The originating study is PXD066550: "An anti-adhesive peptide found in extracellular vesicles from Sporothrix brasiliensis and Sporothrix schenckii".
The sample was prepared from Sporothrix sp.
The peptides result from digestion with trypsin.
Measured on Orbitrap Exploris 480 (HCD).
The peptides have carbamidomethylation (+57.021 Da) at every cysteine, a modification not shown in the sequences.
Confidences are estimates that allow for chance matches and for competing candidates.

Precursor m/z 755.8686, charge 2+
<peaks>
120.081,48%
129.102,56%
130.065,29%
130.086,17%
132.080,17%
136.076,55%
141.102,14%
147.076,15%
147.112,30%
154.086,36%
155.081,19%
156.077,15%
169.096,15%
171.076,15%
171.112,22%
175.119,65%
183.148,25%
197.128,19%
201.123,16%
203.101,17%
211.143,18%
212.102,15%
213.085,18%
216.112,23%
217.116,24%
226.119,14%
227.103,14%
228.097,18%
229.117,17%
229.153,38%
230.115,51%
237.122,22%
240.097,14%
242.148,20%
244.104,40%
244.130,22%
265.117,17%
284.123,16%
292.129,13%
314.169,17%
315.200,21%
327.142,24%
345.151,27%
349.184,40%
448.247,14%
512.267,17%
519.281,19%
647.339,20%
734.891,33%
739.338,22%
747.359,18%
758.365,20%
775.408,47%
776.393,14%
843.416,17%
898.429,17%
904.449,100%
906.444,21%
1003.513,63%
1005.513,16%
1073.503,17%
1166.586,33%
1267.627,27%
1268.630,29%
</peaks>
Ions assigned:
ion	m/z
y1 +R	175.119
y3 +SS	349.184
y4 +V	448.247
y5 +A	519.281
y6 +Q	647.339
y7 +Q	775.408
y8 +E	904.449
y9 +V	1003.513
y10 +Y	1166.586
y11 +T	1267.627
b2 +GW	244.104
b3 +T	345.151
y7-17	758.365
b3-18	327.142
a2	216.112
precursor-17^2	747.359
imm(Y)	136.076
y11 iso1	1268.630
Ranking: {"GWTYVEQQAVSSR": "99%"}
Formula: C66H99N19O22
Calculated mass: 1509.7212 Da
Mass error: +1.0 ppm
Explained intensity: 40%
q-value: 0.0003
Precursor neutral mass: 1509.723 Da